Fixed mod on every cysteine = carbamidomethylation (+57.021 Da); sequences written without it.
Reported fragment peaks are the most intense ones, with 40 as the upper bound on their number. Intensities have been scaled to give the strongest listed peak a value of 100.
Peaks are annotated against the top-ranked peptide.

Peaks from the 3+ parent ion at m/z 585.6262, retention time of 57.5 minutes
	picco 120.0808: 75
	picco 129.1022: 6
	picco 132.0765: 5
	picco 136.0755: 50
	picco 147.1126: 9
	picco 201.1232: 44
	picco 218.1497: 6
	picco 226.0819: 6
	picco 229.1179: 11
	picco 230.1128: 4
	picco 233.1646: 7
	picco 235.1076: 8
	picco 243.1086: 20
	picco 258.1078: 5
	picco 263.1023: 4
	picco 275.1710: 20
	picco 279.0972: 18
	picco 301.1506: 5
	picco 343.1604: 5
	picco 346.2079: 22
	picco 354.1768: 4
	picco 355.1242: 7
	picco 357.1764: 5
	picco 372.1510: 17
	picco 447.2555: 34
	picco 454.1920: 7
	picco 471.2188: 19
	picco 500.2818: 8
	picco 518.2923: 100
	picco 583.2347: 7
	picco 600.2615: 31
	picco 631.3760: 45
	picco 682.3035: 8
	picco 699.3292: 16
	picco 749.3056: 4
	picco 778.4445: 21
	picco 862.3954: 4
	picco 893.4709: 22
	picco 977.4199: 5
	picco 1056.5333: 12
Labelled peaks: {"imm. F": 120.0808, "y1-H2O": 129.1022, "imm. Y": 136.0755, "y1": 147.1126, "a2": 201.1232, "y2": 218.1497, "b2": 229.1179, "internal-TAG": 230.1128, "internal-N[+0.9840]F-CO": 235.1076, "internal-NQ": 243.1086, "internal-QE": 258.1078, "internal-N[+0.9840]F": 263.1023, "y3": 275.1710, "internal-YN[+0.9840]": 279.0972, "internal-ATAG": 301.1506, "b3": 343.1604, "y4": 346.2079, "internal-QEV": 357.1764, "internal-NQE": 372.1510, "y5": 447.2555, "b4-NH3": 454.1920, "b4": 471.2188, "y6-H2O": 500.2818, "y6": 518.2923, "b5-NH3": 583.2347, "b5": 600.2615, "y7": 631.3760, "b6-NH3": 682.3035, "b6": 699.3292, "y8": 778.4445, "b7": 862.3954, "y9": 893.4709, "b8": 977.4199, "y10": 1056.5333}
Sequence: DINQEVYN[+0.9840]FLATAGAK
Probability: 0.99
Mods: deamidation on N8; Chemical formula: C78H119N19O27; Error: +2.6 ppm; Matched intensity: 95%; Bonds covered: 14 of 15; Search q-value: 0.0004; Stretches of unproven order: D1-I2

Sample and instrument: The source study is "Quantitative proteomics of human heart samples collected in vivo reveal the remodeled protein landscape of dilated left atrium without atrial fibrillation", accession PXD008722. Species: Homo sapiens. Recorded for this sample: material: right atrium biopsy; clinical group: mitral valve regurgitation; fraction: 1. The proteins were cleaved with trypsin. Instrument: Q Exactive; fragmentation: HCD.